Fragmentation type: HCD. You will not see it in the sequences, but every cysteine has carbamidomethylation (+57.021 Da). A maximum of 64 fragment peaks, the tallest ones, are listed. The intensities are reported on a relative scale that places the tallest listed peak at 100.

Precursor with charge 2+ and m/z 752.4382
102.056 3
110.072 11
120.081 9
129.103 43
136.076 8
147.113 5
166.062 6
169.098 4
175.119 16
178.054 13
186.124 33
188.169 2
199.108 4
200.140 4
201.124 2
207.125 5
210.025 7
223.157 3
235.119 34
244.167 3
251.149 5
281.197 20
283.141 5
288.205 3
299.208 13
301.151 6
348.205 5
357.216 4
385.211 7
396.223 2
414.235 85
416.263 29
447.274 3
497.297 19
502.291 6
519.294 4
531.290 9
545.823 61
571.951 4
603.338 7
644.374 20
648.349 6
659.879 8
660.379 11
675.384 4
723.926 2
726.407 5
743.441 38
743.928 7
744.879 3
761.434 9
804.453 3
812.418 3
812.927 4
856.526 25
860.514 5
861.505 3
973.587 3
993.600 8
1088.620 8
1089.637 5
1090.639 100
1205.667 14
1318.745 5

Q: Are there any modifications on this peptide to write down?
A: No.

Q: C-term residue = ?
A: R, arginine.

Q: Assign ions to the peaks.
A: 175.119 y1, 288.205 y2, 416.263 y3, 531.290 y4, 644.374 y5, 743.441 y6, 856.526 y7, 497.297 y8++, 1090.639 y9, 545.823 y9++, 1205.667 y10, 603.338 y10++, 1318.745 y11, 659.879 y11++, 723.926 y12++, 186.124 b2, 299.208 b3, 414.235 b4, 648.349 b6, 761.434 b7, 973.587 b9, 1088.620 b10, 169.098 b2-NH3, 281.197 b3-H2O, 396.223 b4-H2O, 743.928 parent-NH3++, 207.125 internal PH-CO, 223.157 internal HL-CO, 235.119 internal PH, 251.149 internal HL, 348.205 internal PHL, 357.216 internal KLD, 447.274 internal PHLV, 675.384 internal PHLVLD, 110.072 imm H, 660.379 y11++ iso1

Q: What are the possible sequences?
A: GKLDPHLVLDQLR
Match confidence: secure, 99%

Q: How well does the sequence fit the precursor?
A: Error +3.3 ppm vs. calculated m/z 752.4357.

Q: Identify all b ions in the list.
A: b2, b3, b4, b6, b7, b9 and b10.

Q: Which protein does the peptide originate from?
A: Myosin-10 (MYH10, P35580), residues 688 to 700; the same sequence is also encoded elsewhere (other genes: 1).

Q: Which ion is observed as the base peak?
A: The peak at m/z 1090.639 is y9: the last 9 residues (PHLVLDQLR), charge 1+.